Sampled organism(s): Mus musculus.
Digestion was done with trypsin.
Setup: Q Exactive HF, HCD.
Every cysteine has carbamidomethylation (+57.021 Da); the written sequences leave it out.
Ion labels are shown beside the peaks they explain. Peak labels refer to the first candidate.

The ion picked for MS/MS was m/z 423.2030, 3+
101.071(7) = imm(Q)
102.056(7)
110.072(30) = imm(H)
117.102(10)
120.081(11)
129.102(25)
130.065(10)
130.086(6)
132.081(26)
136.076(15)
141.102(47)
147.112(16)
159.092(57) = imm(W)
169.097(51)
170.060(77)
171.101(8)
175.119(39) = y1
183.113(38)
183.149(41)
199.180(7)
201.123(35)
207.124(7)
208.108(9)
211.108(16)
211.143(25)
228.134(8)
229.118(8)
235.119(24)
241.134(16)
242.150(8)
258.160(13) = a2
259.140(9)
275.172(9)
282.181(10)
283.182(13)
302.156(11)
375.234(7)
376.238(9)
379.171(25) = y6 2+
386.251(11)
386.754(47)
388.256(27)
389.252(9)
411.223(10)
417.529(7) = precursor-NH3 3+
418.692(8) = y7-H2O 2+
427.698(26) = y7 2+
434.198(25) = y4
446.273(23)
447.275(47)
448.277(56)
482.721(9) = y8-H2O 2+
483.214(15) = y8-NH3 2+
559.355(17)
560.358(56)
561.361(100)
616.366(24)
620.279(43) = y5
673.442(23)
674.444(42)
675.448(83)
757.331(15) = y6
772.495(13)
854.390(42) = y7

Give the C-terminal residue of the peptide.
Arginine (R).

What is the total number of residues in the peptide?
10 residues long.

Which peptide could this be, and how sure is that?
1) WVQPHWSGDR - 99%

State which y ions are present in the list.
y1, y4, y5, y6 and y7.

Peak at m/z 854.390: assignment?
That peak, m/z 854.390, is y7: the last 7 residues (PHWSGDR), charge 1+.

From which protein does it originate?
Myomesin-1 (Myom1, Q62234), residues 435 to 444.